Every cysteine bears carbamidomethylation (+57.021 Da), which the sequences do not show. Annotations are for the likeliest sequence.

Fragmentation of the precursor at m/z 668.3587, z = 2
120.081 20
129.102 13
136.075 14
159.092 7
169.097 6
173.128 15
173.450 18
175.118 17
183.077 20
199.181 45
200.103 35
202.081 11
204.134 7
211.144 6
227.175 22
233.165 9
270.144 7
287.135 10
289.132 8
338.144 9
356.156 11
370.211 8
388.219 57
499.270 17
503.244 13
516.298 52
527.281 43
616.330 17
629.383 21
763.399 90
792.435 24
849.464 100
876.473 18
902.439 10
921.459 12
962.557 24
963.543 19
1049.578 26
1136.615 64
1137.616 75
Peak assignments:
- y1 +R, 175.118
- y4 +PLM, 516.298
- y5 +I, 629.383
- y6 +Y, 792.435
- y7 +G, 849.464
- y8 +L, 962.557
- y9 +S, 1049.578
- y10 +S, 1136.615
- b2 +AQ, 200.103
- b3 +S, 287.135
- y2-NH3, 289.132
- y4-NH3, 499.270
- y6-NH3++, 388.219
- b2-NH3, 183.077
- b4-H2O, 356.156
- int. IP, 211.144
- Y immonium, 136.075
- y10 isotope, 1137.616
Likeliest peptide: AQSSLGYIPLMR
Confidence: 99%
Elemental formula: C59H98N16O17S
Matched intensity: 58%
Backbone bonds with an ion: 8 of 11
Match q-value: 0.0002
Species: Homo sapiens

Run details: This one is from Homo sapiens. Sample conditions: strain: HEK293T; material: cells; genotype: 3x-FLAG empty vector; treatment: anti-FLAG pull-down; extract: anti-FLAG immunoprecipitation. Proteolysis was carried out with trypsin. The spectra come from Orbitrap Fusion, and fragmentation was by HCD.